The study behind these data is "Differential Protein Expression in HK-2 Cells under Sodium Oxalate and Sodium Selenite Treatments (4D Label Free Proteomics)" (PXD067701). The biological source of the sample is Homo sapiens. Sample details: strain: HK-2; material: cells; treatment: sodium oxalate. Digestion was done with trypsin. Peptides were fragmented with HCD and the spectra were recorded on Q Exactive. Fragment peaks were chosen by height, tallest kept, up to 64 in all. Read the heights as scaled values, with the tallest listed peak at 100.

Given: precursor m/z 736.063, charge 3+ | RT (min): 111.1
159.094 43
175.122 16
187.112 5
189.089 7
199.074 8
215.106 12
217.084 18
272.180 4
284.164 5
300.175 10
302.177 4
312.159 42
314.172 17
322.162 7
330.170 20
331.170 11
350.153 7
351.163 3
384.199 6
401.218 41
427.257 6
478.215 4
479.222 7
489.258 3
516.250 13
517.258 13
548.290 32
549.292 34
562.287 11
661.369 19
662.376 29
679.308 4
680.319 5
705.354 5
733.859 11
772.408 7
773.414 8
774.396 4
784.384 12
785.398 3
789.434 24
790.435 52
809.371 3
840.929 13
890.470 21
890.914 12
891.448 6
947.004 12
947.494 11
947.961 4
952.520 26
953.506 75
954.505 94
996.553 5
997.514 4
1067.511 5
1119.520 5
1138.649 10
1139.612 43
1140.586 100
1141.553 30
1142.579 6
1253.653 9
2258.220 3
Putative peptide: DVVIVLTGWRPGSGFTNTMR (90%)
Calculated mass: 2205.1365 Da; Bonds covered: 9 of 19; Peptide ends: one end was not made by the enzyme; Residues the ladder does not order: D1-V2, W9-R10, P11-M19
Fragment matches: 159.094 imm(W) | 175.122 y1 | 187.112 a2 | 215.106 b2 | 314.172 b3 | 427.257 b4 | 705.354 y12++ | 733.859 y13++ | 784.384 y14++ | 809.371 y7-NH3 | 840.929 y15++ | 890.470 y16++ | 947.004 y17++ | 996.553 y18++ | 1067.511 y10